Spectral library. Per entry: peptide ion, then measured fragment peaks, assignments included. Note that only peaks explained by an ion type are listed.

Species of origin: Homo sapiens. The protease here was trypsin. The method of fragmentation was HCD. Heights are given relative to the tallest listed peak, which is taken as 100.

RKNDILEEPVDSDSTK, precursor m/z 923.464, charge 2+
129.103	9 = y1-H2O
147.113	11 = y1
248.161	16 = y2
312.155	7 = internal PVD
335.193	41 = y3
450.220	9 = y4
514.218	6 = internal PVDSD
514.276	64 = b4
537.252	74 = y5
627.362	13 = b5
652.279	34 = y6
740.436	17 = b6
756.372	4 = b13^2
756.874	7 = b13^2 isotope
830.393	7 = y8-H2O
848.400	71 = y8
852.460	6 = b7-NH3
869.488	37 = b7
914.459	46 = precursor-H2O^2
914.958	71 = precursor-NH3^2
959.431	11 = y9-H2O
970.535	12 = a8
977.441	22 = y9
981.496	11 = b8-NH3
998.527	100 = b8
1106.485	8 = y10
1166.646	12 = a10
1194.654	22 = b10
1219.565	9 = y11
1292.659	4 = b11-NH3
1309.676	77 = b11
1332.649	30 = y12
1396.722	8 = b12
1494.701	6 = b13-NH3
1511.732	43 = b13
1580.748	7 = b14-H2O
1598.750	9 = b14
1699.833	3 = b15
P(correct): 0.99

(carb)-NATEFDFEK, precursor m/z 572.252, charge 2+
84.045	26 = imm. E-H2O
84.081	48 = imm. K-NH3
87.056	40 = imm. N
102.055	40 = imm. E
120.081	43 = imm. F
129.102	64 = y1-H2O
130.086	44 = y1-NH3
147.113	58 = y1
158.056	100 = b1
229.093	42 = b2
258.146	24 = y2-H2O
276.156	16 = y2
423.224	40 = y3
538.249	24 = y4
685.318	71 = y5
796.353	18 = y6-H2O
814.359	57 = y6
915.409	46 = y7
986.453	20 = y8
P(correct): 0.99